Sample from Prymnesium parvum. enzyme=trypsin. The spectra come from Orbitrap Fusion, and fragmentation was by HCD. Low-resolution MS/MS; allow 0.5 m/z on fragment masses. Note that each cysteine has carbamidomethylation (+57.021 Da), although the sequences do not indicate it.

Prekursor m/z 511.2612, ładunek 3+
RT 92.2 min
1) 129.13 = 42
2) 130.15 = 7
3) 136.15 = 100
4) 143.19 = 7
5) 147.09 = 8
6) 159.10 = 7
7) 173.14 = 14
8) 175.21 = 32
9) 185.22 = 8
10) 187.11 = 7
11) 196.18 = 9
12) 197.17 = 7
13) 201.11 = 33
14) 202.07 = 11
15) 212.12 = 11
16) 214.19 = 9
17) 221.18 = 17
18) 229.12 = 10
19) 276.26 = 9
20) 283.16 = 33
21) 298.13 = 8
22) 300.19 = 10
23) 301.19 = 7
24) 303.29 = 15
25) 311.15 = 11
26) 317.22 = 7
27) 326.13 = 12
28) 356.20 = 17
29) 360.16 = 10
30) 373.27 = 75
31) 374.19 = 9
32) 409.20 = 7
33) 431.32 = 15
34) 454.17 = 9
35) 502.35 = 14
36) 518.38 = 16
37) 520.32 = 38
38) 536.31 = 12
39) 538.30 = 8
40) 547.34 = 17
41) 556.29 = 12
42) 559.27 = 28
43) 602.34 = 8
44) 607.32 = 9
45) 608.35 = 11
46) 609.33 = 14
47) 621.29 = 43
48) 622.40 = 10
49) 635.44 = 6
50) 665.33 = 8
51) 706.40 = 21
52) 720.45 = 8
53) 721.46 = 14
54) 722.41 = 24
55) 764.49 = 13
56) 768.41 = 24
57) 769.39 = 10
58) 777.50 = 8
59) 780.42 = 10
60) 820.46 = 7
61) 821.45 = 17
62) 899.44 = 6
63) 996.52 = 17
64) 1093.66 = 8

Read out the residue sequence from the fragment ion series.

Precursor m/z = 511.2612, charge = 3+, neutral mass = 1530.762 Da.

y ladder from the C-terminus, baseline water + proton = 19.018:
y1 175.21: +156.19 = R
y2 276.26: +101.05 = T
y3 373.27: +97.01 = P
y4 520.32: +147.05 = F
y5 621.29: +100.97 = T
y6 768.41: +147.12 = F
y7 899.44: +131.03 = M
y8 996.52: +97.08 = P
y9 1093.66: +97.14 = P
Subtracting the last y ion from MH+: 438.11 = an open gap

Start at 1.007 (a proton) and follow the b series from the N-terminus:
b2 311.15: +310.14 = perhaps F + Y, or M(+15.99) + Y (order unknown)
b4 536.31: +225.16 = perhaps K/Q + P (order unknown)
b6 764.49: +228.18 = perhaps D + L/I, or E + V, or M + P, or N + N (order unknown)

Joining the ladders at b 311.15 and y 1093.66: 127.97 = K/Q

These steps get as far as <310.14>(K/Q)PPMFTFPTR, leaving the gaps open.

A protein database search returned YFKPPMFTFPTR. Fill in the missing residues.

310.14: YF, 310.132 by calculation
Total: 1530.769 Da calculated, 1530.762 Da from the precursor.

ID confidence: 99%
Interpreted peaks:
- 136.15: imm. Y
- 373.27: y3
- 621.29: y5
- 520.32: y4
- 283.16: a2
- 175.21: y1
- 768.41: y6
- 356.20: y3-NH3
- 547.34: y9^2
- 996.52: y8
- 518.38: b4-H2O
- 502.35: y4-H2O
- 764.49: b6
- 536.31: b4
- 311.15: b2
- 622.40: y5 13C
- 769.39: y6 13C
- 374.19: y3 13C
- 276.26: y2
- 1093.66: y9
- 538.30: y9-H2O^2
- 187.11: y3^2
- 317.22: b5^2
- 899.44: y7